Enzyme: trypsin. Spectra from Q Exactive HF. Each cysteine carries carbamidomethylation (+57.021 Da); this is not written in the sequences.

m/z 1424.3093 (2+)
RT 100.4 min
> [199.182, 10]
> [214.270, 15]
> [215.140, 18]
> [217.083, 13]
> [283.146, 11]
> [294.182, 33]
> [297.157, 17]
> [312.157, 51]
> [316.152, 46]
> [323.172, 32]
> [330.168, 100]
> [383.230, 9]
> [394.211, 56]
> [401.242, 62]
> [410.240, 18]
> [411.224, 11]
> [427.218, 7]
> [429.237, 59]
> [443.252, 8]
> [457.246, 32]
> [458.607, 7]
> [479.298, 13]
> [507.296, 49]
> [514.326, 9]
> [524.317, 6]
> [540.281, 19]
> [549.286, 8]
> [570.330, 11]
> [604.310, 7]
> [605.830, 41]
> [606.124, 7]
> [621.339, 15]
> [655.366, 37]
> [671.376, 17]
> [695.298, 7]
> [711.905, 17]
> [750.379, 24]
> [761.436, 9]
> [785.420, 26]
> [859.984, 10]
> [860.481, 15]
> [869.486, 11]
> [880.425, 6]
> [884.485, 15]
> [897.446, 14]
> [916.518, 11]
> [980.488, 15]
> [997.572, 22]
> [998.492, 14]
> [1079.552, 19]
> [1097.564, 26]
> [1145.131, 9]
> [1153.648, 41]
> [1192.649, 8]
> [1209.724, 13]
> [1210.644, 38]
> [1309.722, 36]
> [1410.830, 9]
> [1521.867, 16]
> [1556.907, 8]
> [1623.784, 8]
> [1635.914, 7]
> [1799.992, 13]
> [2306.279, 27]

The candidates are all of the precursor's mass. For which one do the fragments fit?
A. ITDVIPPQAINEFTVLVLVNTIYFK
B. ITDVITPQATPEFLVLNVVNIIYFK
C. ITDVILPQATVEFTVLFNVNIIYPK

(A)

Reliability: very high, 99%
Identified fragments:
330.168,b3
401.242,a4
429.237,b4
394.211,internal PPQA
312.157,b3-H2O
507.296,internal PPQAI
316.152,internal TDV
1153.648,y20^2+
294.182,y2
457.246,y3
323.172,internal PPQ
2306.279,y20
785.420,y6
997.572,y8
410.240,internal PQAI
215.140,b2
671.376,y5
297.157,internal PQA
621.339,internal PPQAIN
884.485,y7
1799.992,y15
1209.724,y10
570.330,y4
411.224,b4-H2O
1145.131,y20-NH3^2+
1556.907,y13